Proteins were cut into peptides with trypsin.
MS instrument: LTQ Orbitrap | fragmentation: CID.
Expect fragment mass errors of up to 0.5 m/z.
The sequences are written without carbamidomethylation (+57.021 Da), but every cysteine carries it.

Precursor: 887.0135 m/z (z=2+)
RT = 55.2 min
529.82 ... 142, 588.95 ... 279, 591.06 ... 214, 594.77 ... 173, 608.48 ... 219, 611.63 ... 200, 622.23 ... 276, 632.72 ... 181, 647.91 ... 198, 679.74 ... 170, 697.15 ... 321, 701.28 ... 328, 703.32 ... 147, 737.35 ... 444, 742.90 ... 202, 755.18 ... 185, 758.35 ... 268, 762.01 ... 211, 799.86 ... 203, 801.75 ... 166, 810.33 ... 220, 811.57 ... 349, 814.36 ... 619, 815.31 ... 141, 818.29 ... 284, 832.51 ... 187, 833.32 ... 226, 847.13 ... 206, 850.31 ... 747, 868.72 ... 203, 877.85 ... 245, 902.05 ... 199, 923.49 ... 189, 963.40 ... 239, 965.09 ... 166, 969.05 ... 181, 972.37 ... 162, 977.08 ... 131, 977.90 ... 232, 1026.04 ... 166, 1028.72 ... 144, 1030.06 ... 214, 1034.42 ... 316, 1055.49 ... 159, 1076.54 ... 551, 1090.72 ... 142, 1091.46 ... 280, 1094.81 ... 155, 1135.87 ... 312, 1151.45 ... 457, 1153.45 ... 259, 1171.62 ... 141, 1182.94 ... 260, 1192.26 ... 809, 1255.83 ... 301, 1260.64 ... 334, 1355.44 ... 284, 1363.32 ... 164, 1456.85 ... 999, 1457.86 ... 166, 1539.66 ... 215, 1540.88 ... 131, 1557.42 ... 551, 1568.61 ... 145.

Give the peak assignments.
622.23 = y5, 697.15 = b7, 737.35 = y6, 810.33 = b8, 833.32 = y7-17, 850.31 = y7, 877.85 = prec-18^2, 923.49 = b9, 963.40 = y8, 1076.54 = y9, 1151.45 = b11, 1171.62 = y10-18, 1260.64 = y11, 1456.85 = y13, 1457.86 = y13 iso1

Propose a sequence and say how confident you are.
#1 SKTPVAIIILDGFGWR | near certain, 99%

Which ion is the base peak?
m/z 1456.85 is labelled y13, which refers to the last 13 residues (PVAIIILDGFGWR), charge 1+.

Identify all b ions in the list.
b7, b8, b9 and b11.

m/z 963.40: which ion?
The m/z 963.40 peak is y8, meaning the last 8 residues (ILDGFGWR), charge 1+.

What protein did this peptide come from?
2,3-bisphosphoglycerate-independent phosphoglycerate mutase (gpmI, A0A2T5IN72), residues 2 to 17.